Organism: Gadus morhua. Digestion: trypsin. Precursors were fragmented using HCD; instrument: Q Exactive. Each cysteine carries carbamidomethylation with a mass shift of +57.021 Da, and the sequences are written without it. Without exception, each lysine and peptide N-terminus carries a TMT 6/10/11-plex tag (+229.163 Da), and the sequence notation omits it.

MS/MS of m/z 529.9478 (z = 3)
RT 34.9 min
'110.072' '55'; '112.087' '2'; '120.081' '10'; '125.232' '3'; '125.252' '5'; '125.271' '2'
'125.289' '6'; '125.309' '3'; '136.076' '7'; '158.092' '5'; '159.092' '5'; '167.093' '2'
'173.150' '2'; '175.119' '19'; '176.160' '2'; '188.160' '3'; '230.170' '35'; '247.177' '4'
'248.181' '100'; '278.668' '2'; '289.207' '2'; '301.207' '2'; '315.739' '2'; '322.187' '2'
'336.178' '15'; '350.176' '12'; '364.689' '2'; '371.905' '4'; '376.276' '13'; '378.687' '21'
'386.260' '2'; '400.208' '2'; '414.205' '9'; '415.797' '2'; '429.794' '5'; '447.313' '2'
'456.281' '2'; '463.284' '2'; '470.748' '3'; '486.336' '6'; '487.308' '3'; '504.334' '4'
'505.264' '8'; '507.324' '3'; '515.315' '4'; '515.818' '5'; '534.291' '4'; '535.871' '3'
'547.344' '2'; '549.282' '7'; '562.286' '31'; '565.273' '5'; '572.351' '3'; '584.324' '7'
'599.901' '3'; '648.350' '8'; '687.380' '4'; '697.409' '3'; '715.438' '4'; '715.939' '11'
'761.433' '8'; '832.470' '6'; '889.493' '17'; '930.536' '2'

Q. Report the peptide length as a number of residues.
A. 13 residues in total.

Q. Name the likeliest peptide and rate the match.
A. SMGGHGALVCTLR
Confidence in the match: 0.99
Competing matches: none in contention

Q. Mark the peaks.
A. {"H immonium": 110.072, "R-NH3 immonium": 112.087, "y1-NH3": 158.092, "y1": 175.119, "cleaved tag": 230.170, "a1": 289.207, "b5++": 350.176, "b6++": 378.687, "b7++": 414.205, "b8++": 470.748, "b3": 505.264, "a4": 534.291, "y4": 549.282, "b4": 562.286, "y5": 648.350, "y6": 761.433, "y7": 832.470, "y8": 889.493}

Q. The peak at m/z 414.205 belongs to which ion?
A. m/z 414.205 corresponds to b7++, i.e. the first 7 residues (SMGGHGA), charge 2+.

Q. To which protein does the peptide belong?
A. S-formylglutathione hydrolase (esd, A0A8C5FN20), residues 225 to 237.

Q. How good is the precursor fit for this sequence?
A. Taking 529.9481 as the calculated m/z, the error equals -0.5 ppm.

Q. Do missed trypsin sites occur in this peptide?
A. No missed sites.